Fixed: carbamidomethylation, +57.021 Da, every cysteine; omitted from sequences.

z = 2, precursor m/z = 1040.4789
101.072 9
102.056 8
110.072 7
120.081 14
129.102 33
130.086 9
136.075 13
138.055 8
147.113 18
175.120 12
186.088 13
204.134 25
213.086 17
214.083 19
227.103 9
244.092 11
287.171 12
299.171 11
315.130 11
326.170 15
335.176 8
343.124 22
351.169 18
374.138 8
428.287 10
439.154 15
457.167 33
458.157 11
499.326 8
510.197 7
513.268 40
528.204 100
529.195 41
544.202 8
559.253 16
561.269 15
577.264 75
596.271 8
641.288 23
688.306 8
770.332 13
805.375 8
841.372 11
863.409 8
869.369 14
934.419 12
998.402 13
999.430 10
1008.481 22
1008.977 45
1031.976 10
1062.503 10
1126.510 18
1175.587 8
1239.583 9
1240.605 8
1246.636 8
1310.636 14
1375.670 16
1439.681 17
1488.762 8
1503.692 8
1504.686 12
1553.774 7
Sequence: [+27.9949]-NAENAIEALKEYEPEM[+15.9949]GK
Reliability: 0.70
Next best: [+27.9949]-NAENAIEALKEYEP[+15.9949]EMGK - 0.20
Observed mass: 2078.943 Da
Fragment matches (best match): y(1) = 147.113 | y(2) = 204.134 | y(3) = 351.169 | y(5) = 577.264 | y(7) = 869.369 | y(8) = 998.402 | y(9) = 1126.510 | y(10) = 1239.583 | y(11) = 1310.636 | y(12) = 1439.681 | b(2) = 214.083 | b(3) = 343.124 | b(4) = 457.167 | b(5) = 528.204 | b(6) = 641.288 | b(7) = 770.332 | b(8) = 841.372 | b(13) = 1503.692 | y(1)-H2O = 129.102 | y(1)-NH3 = 130.086 | y(3)-CH4SO = 287.171 | y(5)-CH4SO = 513.268 | y(5)-H2O = 559.253 | y(7)-CH4SO = 805.375 | y(8)-CH4SO = 934.419 | y(9)-CH4SO = 1062.503 | y(10)-CH4SO = 1175.587 | y(11)-CH4SO = 1246.636 | y(12)-CH4SO = 1375.670 | y(13)-CH4SO = 1488.762 | b(4)-H2O = 439.154 | b(5)-H2O = 510.197 | a(2) = 186.088 | a(3) = 315.130 | parent-CH4SO++ = 1008.481 | parent-NH3++ = 1031.976 | internal EP = 227.103 | internal EN = 244.092 | internal NAI = 299.171 | internal PEM[+15.9949] = 374.138 | imm. E = 102.056 | imm. Y = 136.075 | parent-CH4SO++ isotope = 1008.977 | b(13) isotope = 1504.686

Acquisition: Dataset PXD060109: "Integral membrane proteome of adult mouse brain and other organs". Taxon: Mus musculus. The sample: genotype: wild type; material: skeletal muscle; extract: integral membrane fraction (carbonate-extracted); time: adult. Digestion of the proteins employed trypsin.